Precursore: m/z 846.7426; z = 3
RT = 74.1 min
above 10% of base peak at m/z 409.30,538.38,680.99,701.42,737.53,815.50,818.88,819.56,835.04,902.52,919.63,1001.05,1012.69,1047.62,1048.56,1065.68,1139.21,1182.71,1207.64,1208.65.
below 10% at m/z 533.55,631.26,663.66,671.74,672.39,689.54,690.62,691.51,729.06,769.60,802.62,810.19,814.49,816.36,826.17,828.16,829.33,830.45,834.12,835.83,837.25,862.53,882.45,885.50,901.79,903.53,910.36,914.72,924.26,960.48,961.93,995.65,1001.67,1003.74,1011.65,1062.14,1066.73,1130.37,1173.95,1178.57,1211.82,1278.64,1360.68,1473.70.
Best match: ASLELNNKEFDVLYSNYEFSR (prob. 0.99)
Elemental formula: C114H168N28O38
Precursor error: -0.6 ppm
Matched intensity: 66%
Measured neutral mass: 2537.206 Da
Stretches of unproven order: A1-K8, E9-D11
Fragment matches:
mz,ion
409.30,y(3) +FSR
538.38,y(4) +E
701.42,y(5) +Y
815.50,y(6) +N
902.52,y(7) +S
533.55,y(8)²⁺ +Y
1178.57,y(9) +L
835.04,y(13)²⁺
631.26,b(11)²⁺
1360.68,b(12) +V
680.99,b(12)²⁺
737.53,b(13)²⁺ +L
818.88,b(14)²⁺ +Y
862.53,b(15)²⁺ +S
919.63,b(16)²⁺ +N
1001.05,b(17)²⁺ +Y
1139.21,b(19)²⁺ +EF
1182.71,b(20)²⁺ +S
885.50,y(7)-NH3
1047.62,y(8)-H2O
810.19,b(14)-H2O²⁺
1065.68,b(18)²⁺ or y(8)
816.36,y(6)+i
903.53,y(7)+i

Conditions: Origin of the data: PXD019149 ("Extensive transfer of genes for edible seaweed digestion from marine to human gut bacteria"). Taxon: Bacteroides thetaiotaomicron. The sample: strain: 3731. Proteins were cut into peptides with trypsin. Spectra were acquired by CID fragmentation; the instrument was LTQ Orbitrap Classic. Fragment tolerance: 0.5 m/z.